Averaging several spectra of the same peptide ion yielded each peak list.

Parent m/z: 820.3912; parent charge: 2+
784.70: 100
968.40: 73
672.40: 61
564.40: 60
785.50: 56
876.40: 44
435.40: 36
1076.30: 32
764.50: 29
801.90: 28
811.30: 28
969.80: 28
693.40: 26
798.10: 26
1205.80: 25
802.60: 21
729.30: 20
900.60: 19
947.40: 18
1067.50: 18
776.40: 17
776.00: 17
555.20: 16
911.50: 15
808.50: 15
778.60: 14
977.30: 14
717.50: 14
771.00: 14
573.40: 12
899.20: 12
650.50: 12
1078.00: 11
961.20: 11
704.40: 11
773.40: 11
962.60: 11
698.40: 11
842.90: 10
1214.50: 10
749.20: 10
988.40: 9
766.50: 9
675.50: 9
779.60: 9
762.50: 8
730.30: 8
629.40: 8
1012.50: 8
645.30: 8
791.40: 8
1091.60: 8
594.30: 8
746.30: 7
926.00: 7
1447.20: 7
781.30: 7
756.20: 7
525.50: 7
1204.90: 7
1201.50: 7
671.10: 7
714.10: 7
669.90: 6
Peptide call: Q[Gln->pyro-Glu]NVTFVGFAEEPYR (prob. 99%)
Modifications: cyclisation to pyroglutamate on Q1
Bond coverage: 8 of 13
From protein: Protein cft1 (cft1, O74733)
Peak identities:
* 435.40 = y3
* 564.40 = y4
* 693.40 = y5
* 764.50 = y6
* 911.50 = y7
* 968.40 = y8
* 1067.50 = y9
* 1214.50 = y10
* 573.40 = b5
* 672.40 = b6
* 729.30 = b7
* 876.40 = b8
* 947.40 = b9
* 1076.30 = b10
* 1205.80 = b11
* 746.30 = y6-H2O
* 525.50 = y9-H2O²⁺
* 555.20 = b5-H2O
* 811.30 = parent-H2O²⁺
* 730.30 = b7 M+1

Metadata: The sample was obtained from Schizosaccharomyces pombe. The method of fragmentation was CID. Low-resolution MS/MS; allow 0.5 m/z on fragment masses.